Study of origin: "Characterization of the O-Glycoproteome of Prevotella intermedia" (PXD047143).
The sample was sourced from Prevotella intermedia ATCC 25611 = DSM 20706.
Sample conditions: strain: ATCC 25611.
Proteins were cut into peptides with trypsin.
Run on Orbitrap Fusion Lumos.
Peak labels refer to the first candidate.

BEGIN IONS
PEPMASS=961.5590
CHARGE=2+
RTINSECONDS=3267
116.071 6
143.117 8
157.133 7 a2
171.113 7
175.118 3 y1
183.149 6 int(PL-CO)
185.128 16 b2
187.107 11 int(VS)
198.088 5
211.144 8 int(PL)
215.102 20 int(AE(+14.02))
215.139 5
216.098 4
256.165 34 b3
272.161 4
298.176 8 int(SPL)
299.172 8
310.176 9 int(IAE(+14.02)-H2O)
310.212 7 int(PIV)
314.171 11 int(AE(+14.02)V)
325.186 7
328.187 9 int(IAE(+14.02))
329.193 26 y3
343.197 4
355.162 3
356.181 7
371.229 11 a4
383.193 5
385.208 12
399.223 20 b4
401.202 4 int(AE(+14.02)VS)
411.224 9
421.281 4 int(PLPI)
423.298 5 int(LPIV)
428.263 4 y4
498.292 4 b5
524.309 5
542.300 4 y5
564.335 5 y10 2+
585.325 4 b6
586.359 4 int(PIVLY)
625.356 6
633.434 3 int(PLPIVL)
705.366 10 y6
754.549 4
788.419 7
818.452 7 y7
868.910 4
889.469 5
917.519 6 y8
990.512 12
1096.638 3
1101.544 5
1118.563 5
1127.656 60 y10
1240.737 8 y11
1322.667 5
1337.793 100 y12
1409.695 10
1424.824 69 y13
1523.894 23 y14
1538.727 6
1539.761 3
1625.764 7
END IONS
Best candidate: AIAE(+14.02)VSPLPIVLYNVPGR [0.90]
Modified residues: methylation on E4
Calculated mass: 1921.1037 Da
Mass error: -0.1 ppm
Share of listed intensity explained: 74%
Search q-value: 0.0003
Protein: 4-hydroxy-tetrahydrodipicolinate synthase (dapA, A0A2M8M7C7)
Protein positions: 124-141